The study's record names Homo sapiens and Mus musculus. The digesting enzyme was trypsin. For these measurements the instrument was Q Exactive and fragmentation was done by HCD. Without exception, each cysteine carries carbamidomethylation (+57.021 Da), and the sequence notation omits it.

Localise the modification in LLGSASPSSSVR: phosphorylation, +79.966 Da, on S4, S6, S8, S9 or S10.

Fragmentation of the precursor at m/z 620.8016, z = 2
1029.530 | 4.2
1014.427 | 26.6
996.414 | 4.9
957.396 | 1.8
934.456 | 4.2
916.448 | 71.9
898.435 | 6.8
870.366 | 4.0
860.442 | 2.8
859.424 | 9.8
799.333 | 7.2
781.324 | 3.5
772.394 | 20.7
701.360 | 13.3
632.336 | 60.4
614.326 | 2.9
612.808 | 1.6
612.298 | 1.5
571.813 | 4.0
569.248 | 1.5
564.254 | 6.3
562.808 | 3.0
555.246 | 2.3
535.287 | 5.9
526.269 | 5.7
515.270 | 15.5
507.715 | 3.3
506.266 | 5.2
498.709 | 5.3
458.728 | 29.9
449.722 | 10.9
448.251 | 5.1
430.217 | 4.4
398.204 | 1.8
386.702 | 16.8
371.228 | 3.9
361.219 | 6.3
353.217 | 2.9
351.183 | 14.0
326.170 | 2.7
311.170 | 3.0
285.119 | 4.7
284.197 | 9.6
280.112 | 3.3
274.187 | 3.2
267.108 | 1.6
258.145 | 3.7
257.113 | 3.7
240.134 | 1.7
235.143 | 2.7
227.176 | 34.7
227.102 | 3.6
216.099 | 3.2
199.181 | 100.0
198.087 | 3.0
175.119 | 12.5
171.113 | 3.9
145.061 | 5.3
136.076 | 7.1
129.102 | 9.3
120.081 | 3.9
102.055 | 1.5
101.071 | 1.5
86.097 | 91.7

Take b4 at 371.228, y7 at 799.333 and y8 at 870.366: this evidence fits S6 and not S4. A modification at S6 accounts for y5 at 535.287 and y6 at 632.336, whereas one at S8 does not. For y4 at 448.251, y5 at 535.287 and y6 at 632.336, S6 gives a match and placement on S9 gives none. S6 is the site: LLGSAS(ph)PSSSVR.

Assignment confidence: 99%
Labelled peaks: 199.181 [a2] | 86.097 [imm(L/I)] | 916.448 [y10-H3PO4] | 632.336 [y6] | 227.176 [b2] | 458.728 [y10-H3PO4++] | 1014.427 [y10] | 772.394 [y8-H3PO4] | 386.702 [y8-H3PO4++] | 515.270 [y11-H3PO4++] | 351.183 [y7-H3PO4++] | 701.360 [y7-H3PO4] | 175.119 [y1] | 859.424 [y9-H3PO4] | 284.197 [b3] | 799.333 [y7] | 564.254 [y11++] | 361.219 [y3] | 535.287 [y5] | 145.061 [internal GS] | 498.709 [y10-H2O++] | 448.251 [y4] | 996.414 [y10-H2O] | 430.217 [y9-H3PO4++] | 1029.530 [y11-H3PO4] | 870.366 [y8] | 571.813 [p-H3PO4++] | 171.113 [internal LG] | 371.228 [b4] | 258.145 [internal LGS] | 781.324 [y7-H2O] | 507.715 [y10++] | 216.099 [internal GSA] | 274.187 [y2] | 198.087 [internal GSA-H2O] | 614.326 [y6-H2O] | 353.217 [b4-H2O] | 555.246 [y11-H2O++] | 957.396 [y9] | 240.134 [internal LGS-H2O]